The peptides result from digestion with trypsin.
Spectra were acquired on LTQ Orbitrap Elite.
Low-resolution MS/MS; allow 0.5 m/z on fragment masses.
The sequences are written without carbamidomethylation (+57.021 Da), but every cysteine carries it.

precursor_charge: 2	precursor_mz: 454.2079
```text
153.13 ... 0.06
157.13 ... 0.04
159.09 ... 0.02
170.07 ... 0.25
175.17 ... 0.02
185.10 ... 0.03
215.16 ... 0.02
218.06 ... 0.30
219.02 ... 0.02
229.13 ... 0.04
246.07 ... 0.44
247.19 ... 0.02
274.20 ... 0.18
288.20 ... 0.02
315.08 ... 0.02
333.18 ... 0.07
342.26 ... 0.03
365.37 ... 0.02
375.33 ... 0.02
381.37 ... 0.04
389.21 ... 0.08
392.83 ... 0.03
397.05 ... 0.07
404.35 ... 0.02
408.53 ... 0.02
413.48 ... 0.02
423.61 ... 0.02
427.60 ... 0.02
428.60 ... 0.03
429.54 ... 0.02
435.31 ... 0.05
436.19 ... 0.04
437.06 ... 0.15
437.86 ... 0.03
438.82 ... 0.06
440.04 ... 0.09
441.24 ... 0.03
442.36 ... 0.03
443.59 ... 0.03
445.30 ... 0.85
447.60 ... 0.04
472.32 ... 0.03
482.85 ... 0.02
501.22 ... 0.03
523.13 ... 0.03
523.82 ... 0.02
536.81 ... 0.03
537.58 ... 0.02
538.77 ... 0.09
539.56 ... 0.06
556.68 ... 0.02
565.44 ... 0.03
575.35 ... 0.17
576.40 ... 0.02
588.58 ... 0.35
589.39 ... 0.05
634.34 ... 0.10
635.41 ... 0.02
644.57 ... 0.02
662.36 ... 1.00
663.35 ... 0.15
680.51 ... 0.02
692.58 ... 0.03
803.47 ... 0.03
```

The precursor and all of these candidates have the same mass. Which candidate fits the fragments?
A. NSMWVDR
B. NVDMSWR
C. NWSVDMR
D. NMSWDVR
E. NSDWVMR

Best fit: D
Match counts for b and y ions: 6 for A, 2 for B, 2 for C, 10 for D and 2 for E.

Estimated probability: 0.99
Interpreted peaks:
* 175.17 = y1 +R
* 274.20 = y2 +V
* 389.21 = y3 +D
* 575.35 = y4 +W
* 288.20 = y4^2
* 662.36 = y5 +S
* 246.07 = b2 +NM
* 333.18 = b3 +S
* 634.34 = b5 +WD
* 157.13 = y1-H2O
* 229.13 = b2-NH3
* 315.08 = b3-H2O
* 501.22 = b4-H2O
* 218.06 = a2
* 445.30 = p-H2O^2
* 159.09 = immonium W
* 576.40 = y4 13C
* 635.41 = b5 13C
* 663.35 = y5 13C